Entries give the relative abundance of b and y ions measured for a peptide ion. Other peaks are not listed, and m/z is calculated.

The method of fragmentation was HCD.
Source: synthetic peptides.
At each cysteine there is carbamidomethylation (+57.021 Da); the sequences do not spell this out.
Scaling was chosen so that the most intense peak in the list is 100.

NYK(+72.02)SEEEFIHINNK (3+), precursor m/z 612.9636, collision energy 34
625.342 : 100 y5
375.199 : 68 y3
488.283 : 50 y4
680.331 : 46 y11²⁺
738.426 : 37 y6
478.230 : 37 b3
885.494 : 34 y7
1014.537 : 33 y8
261.156 : 24 y2
1143.579 : 23 y9
147.113 : 23 y1
1359.654 : 22 y11
313.174 : 16 y5²⁺
278.114 : 14 b2
572.293 : 14 y9²⁺
823.347 : 14 b6
780.389 : 13 y12²⁺
1272.622 : 12 y10
443.251 : 7 y7²⁺
507.772 : 6 y8²⁺
636.815 : 6 y10²⁺

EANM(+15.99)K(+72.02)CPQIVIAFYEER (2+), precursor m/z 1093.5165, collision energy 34
1364.721 : 100 y11
814.373 : 30 y6
1026.526 : 25 y8
927.457 : 25 y7
175.119 : 22 y1
1139.609 : 13 y9
304.162 : 11 y2
743.336 : 10 y5
315.130 : 9 b3
596.267 : 8 y4
201.087 : 7 b2
433.204 : 5 y3
662.281 : 4 b5

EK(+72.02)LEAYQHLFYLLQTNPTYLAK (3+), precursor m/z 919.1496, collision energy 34
692.398 : 100 y6
330.166 : 88 b2
907.488 : 55 y8
1148.631 : 37 y10
494.297 : 31 y4
218.150 : 31 y2
147.113 : 31 y1
1035.547 : 28 y9
331.234 : 28 y3
443.250 : 27 b3
806.441 : 27 y7
1331.663 : 17 b10
1184.595 : 16 b9
1424.778 : 15 y12
1071.510 : 14 b8
1261.715 : 13 y11
1494.726 : 12 b11
536.259 : 12 b8²⁺
1571.847 : 12 y13
643.330 : 11 b5
592.801 : 11 b9²⁺
595.345 : 7 y5
298.176 : 7 y5²⁺
572.293 : 7 b4
934.452 : 5 b7
346.703 : 5 y6²⁺
666.335 : 4 b10²⁺
1607.810 : 4 b12
1720.895 : 4 b13

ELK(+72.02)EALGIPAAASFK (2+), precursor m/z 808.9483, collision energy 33
691.377 : 100 y7
861.483 : 51 y9
974.567 : 26 y10
443.250 : 26 b3
1045.604 : 21 y11
1174.647 : 18 y12
381.213 : 13 y3
452.250 : 12 y4
523.287 : 11 y5
804.461 : 11 y8
294.181 : 5 y2
643.330 : 5 b5
1374.763 : 4 y13
243.134 : 4 b2
572.293 : 3 b4
147.113 : 3 y1
594.325 : 3 y6
407.221 : 2 b7²⁺
813.435 : 2 b7

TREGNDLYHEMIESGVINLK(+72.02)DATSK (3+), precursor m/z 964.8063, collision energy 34
608.273 : 100 b10²⁺
949.437 : 60 b8
543.752 : 42 b9²⁺
1160.652 : 35 y10
673.793 : 33 b11²⁺
673.290 : 29 b6
786.374 : 18 b7
521.257 : 15 y5
721.373 : 14 y6
1304.706 : 14 y12
948.500 : 14 y8
866.883 : 13 b15²⁺
794.857 : 12 b13²⁺
1061.584 : 11 y9
147.113 : 10 y1
1433.748 : 10 y13
1086.496 : 10 b9
730.335 : 10 b12²⁺
1217.674 : 10 y11
406.230 : 9 y4
234.145 : 8 y2
335.193 : 7 y3
834.457 : 7 y7
916.418 : 6 b16²⁺
1546.832 : 6 y14
1029.981 : 5 b18²⁺
1346.579 : 4 b11
972.960 : 4 b17²⁺
1215.539 : 4 b10

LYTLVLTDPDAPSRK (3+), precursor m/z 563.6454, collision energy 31
770.416 : 100 y7
385.711 : 70 y7²⁺
277.155 : 50 b2
558.336 : 47 y5
487.299 : 44 y4
599.825 : 41 y11²⁺
986.490 : 35 y9
550.291 : 33 y10²⁺
706.891 : 27 y13²⁺
378.202 : 24 b3
244.153 : 22 y4²⁺
673.363 : 22 y6
885.442 : 21 y8
147.113 : 20 y1
656.367 : 16 y12²⁺
1099.574 : 16 y10
804.487 : 15 b7
1198.643 : 11 y11
443.225 : 10 y8²⁺
279.672 : 7 y5²⁺
491.286 : 6 b4
493.749 : 6 y9²⁺
590.355 : 4 b5
390.246 : 3 y3
771.912 : 3 b14²⁺
1311.727 : 2 y12
703.439 : 1 b6

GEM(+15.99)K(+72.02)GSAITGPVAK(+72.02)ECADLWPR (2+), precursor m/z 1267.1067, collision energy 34
571.335 : 100 y4
272.172 : 74 y2
1570.768 : 52 y13
175.119 : 45 y1
334.107 : 28 b3
458.251 : 27 y3
534.223 : 20 b4
591.244 : 20 b5
749.313 : 19 b7
757.399 : 17 y6
686.362 : 14 y5

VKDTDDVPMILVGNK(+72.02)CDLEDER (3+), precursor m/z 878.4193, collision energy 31
304.162 : 100 y2
1114.545 : 75 b10
1001.461 : 62 b9
175.119 : 57 y1
773.368 : 56 b7
776.342 : 50 y6
548.231 : 39 y4
661.315 : 38 y5
674.299 : 34 b6
419.188 : 28 y3
1227.629 : 19 b11
1307.553 : 19 y10
568.748 : 18 y8²⁺
559.272 : 15 b5
1326.697 : 15 b12
614.318 : 13 b11²⁺
654.280 : 12 y10²⁺
870.420 : 9 b8
228.171 : 8 b2
435.714 : 8 b8²⁺
501.234 : 7 b9²⁺
557.776 : 6 b10²⁺
703.814 : 6 y11²⁺
387.187 : 5 b7²⁺
625.770 : 5 y9²⁺
280.140 : 4 b5²⁺
692.363 : 4 b13²⁺
1383.719 : 3 b13
1108.035 : 3 b19²⁺
1037.993 : 1 y17²⁺
1497.762 : 1 b14
1519.706 : 1 y12
1136.489 : 1 y8

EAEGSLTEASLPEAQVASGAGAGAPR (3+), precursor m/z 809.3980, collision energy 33
814.417 : 100 y10
743.379 : 69 y9
656.347 : 45 y8
913.485 : 36 y11
528.289 : 30 y6
1338.676 : 22 y15
400.230 : 15 y4
599.326 : 14 y7
272.172 : 13 y2
669.842 : 12 y15²⁺
1041.544 : 12 y12
175.119 : 11 y1
1112.581 : 10 y13
888.395 : 9 b9
1088.511 : 8 b11
201.087 : 7 b2
471.267 : 7 y5
688.315 : 6 b7
587.267 : 5 b6
343.209 : 5 y3
975.427 : 5 b10
817.357 : 5 b8
1241.623 : 3 y14
330.130 : 3 b3
1513.702 : 3 b15
172.108 : 1 y3²⁺

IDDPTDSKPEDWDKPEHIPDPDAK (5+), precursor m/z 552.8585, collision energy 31
642.309 : 100 y6
430.230 : 94 y4
218.150 : 86 y2
321.658 : 38 y6²⁺
229.118 : 30 b2
344.145 : 22 b3
944.939 : 19 y16²⁺
806.380 : 18 y21³⁺
774.029 : 17 y20³⁺
147.113 : 14 y1
545.257 : 7 y5
702.004 : 7 y18³⁺
1003.442 : 6 b17²⁺
1118.548 : 5 y10
892.452 : 4 y8
333.177 : 4 y3
623.825 : 4 y11²⁺
623.611 : 3 b16³⁺
630.295 : 3 y16³⁺
896.413 : 3 y15²⁺
681.338 : 3 y12²⁺
559.777 : 2 y10²⁺
740.347 : 2 y19³⁺
755.393 : 2 y7
777.685 : 2 b20³⁺
821.865 : 2 b14²⁺
872.400 : 1 b8
870.392 : 1 b15²⁺
580.597 : 1 b15³⁺
657.273 : 1 b6
542.246 : 1 b5

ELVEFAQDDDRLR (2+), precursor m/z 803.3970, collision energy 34
243.134 : 100 b2
444.304 : 61 y3
175.119 : 51 y1
568.278 : 44 y9²⁺
288.203 : 37 y2
559.331 : 30 y4
342.202 : 29 b3
682.334 : 28 y11²⁺
674.358 : 25 y5
738.876 : 23 y12²⁺
632.799 : 20 y10²⁺
471.245 : 19 b4
494.744 : 11 y8²⁺
988.481 : 10 y8
1318.591 : 10 b11
1431.675 : 10 b12
1264.592 : 9 y10
1135.549 : 7 y9
789.385 : 6 y6
618.313 : 6 b5
917.444 : 6 y7
689.350 : 6 b6
459.225 : 4 y7²⁺
932.436 : 4 b8
1363.660 : 3 y11
1047.463 : 2 b9